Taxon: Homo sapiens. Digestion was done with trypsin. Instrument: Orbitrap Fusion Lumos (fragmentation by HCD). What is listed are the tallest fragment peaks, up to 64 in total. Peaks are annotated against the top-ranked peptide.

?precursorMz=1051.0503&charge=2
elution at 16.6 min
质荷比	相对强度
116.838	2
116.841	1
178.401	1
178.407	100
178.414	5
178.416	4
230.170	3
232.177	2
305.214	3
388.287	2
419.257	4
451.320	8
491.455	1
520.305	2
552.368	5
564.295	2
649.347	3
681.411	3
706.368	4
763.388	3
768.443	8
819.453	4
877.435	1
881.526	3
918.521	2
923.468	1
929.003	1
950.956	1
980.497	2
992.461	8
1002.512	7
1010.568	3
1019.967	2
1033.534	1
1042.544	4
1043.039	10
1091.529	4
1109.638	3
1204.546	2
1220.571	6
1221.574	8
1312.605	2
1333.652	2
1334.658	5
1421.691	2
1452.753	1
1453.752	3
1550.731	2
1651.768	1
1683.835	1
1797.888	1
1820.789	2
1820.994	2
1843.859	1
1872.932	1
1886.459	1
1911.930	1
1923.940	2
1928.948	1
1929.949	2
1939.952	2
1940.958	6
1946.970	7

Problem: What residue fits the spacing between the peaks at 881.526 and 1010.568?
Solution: The two peaks differ by 129.042; this matches glutamate (E), residue mass 129.043.

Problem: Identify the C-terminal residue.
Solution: Residue: lysine (K).

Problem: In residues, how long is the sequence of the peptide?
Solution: A total of 13 residues.

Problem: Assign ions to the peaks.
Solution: 305.214 -> whole tag, 419.257 -> b1, 451.320 -> y1, 520.305 -> b2, 552.368 -> y2, 649.347 -> b3, 681.411 -> y3, 763.388 -> b4, 768.443 -> y4, 877.435 -> b5, 881.526 -> y5, 992.461 -> b6, 1010.568 -> y6, 1042.544 -> parent-NH3++, 1043.039 -> parent-NH3++ isotope, 1091.529 -> b7, 1109.638 -> y7, 1220.571 -> b8, 1221.574 -> b8 isotope, 1333.652 -> b9, 1452.753 -> y10

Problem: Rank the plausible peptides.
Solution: {"[+304.2071]-NTENNDVEISETK[+304.2071]": "very high, 99%"}

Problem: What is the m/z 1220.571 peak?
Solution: m/z 1220.571 is assigned as b8, that is, the first 8 residues (NTENNDVE), charge 1+.

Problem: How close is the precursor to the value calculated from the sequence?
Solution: Calculated m/z: 1051.0489; error: +1.4 ppm.